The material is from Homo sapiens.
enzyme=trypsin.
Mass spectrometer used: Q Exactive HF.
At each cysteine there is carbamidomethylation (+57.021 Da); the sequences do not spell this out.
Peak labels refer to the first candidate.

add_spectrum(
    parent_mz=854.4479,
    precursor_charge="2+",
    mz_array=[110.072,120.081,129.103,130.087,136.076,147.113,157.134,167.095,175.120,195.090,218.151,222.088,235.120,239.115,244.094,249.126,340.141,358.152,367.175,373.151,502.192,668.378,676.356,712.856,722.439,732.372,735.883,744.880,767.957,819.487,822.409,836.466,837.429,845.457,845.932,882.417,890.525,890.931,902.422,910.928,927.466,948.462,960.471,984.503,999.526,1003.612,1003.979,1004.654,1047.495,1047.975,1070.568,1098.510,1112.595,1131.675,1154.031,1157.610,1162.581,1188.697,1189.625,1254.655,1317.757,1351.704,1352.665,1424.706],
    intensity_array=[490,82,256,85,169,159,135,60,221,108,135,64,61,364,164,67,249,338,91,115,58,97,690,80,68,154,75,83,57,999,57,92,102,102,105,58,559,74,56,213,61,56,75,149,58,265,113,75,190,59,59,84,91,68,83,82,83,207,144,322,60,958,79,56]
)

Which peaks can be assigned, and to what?
819.487 y7; 890.525 y8; 110.072 Imm-H; 1003.612 y9; 175.120 y1; 1188.697 y11; 373.151 b3-18; 845.932 precursor-17^2; 845.457 precursor-18^2; 120.081 Imm-F; 1131.675 y10; 722.439 y6; 249.126 a2; 1317.757 y12; 502.192 b4-18

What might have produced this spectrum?
EFNEGQIAPPSHLIR (almost certain)

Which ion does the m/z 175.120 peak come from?
Ion: y1. m/z: 175.120. Corresponds to the last residue (R), charge 1+.